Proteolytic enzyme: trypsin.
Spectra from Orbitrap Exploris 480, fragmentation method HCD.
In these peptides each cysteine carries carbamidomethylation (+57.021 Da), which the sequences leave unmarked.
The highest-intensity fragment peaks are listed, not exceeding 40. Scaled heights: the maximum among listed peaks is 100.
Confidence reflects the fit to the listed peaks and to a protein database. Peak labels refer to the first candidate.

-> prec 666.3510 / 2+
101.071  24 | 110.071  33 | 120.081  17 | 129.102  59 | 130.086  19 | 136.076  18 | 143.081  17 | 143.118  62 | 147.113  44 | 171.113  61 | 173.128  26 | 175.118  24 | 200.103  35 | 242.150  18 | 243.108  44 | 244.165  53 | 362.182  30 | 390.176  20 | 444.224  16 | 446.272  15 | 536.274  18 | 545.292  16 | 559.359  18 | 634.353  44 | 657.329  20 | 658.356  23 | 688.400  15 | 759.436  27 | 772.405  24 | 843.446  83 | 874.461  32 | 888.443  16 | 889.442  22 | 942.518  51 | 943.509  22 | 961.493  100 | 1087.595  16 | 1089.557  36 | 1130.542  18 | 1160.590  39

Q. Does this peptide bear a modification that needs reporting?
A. No reportable modification.

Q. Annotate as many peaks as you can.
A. a2 at 101.071; imm(H) at 110.071; imm(F) at 120.081; y1-H2O at 129.102; y1-NH3 at 130.086; y1 at 147.113; b3 at 243.108; a4 at 362.182; b4 at 390.176; y10++ at 545.292; p-H2O++ at 657.329; y6 at 658.356; y7 at 772.405; y8 at 843.446; y9 at 942.518

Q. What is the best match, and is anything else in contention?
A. AGNFVANHFAGVK
Reliability: 0.90
Apparently also in the isolation window: AVAQSDAELAVTR, charge 2, m/z 665.85; its peaks: b2 at 171.113; y1 at 175.118; b3 at 242.150; y4 at 446.272; y6 at 688.400; y7 at 759.436; y8 at 874.461; y9 at 961.493; y11 at 1160.590